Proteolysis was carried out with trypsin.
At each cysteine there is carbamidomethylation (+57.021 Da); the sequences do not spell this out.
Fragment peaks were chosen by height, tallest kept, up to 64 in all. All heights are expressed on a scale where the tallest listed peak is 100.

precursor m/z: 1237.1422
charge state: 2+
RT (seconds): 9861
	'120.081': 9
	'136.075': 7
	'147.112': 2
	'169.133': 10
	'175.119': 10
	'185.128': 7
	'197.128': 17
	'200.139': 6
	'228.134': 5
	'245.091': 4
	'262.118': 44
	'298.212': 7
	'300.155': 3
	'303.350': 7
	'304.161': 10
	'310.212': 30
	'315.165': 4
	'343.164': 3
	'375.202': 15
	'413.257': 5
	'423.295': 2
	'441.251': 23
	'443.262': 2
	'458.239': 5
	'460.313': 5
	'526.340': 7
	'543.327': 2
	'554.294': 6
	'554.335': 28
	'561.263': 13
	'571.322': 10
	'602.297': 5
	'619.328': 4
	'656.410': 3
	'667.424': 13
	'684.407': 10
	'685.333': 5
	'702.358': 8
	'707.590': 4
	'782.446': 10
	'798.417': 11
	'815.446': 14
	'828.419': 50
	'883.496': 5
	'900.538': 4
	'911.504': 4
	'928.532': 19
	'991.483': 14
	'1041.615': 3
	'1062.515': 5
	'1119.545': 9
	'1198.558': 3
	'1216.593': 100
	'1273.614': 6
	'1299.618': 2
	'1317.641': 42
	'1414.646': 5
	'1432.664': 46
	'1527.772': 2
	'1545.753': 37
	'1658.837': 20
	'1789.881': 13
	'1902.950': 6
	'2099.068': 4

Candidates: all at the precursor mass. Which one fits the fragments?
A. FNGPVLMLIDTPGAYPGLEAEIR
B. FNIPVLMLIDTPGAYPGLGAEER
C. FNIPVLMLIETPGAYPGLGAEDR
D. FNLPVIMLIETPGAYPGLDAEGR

B
b and y ions matched: 2 for A, 22 for B, 14 for C and 14 for D.

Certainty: 0.99
What each peak is:
F immonium: 120.081
Y immonium: 136.075
PV-CO internal: 169.133
y1+: 175.119
PV internal: 197.128
NI-CO internal: 200.139
NI internal: 228.134
b2-NH3+: 245.091
b2+: 262.118
y2+: 304.161
IPV internal: 310.212
b3+: 375.202
IPVL internal: 423.295
PVLM internal: 441.251
a5+: 543.327
b5-NH3+: 554.294
PVLML internal: 554.335
y5+: 561.263
b5+: 571.322
a6+: 656.410
PVLMLI internal: 667.424
b6+: 684.407
b7-NH3+: 798.417
b7+: 815.446
y8+: 828.419
a8+: 900.538
b8-NH3+: 911.504
b8+: 928.532
y9+: 991.483
b9+: 1041.615
y10+: 1062.515
y11+: 1119.545
y12+: 1216.593
y13+: 1317.641
y14-H2O+: 1414.646
y14+: 1432.664
y15+: 1545.753
y16+: 1658.837
y17+: 1789.881
y18+: 1902.950
y20+: 2099.068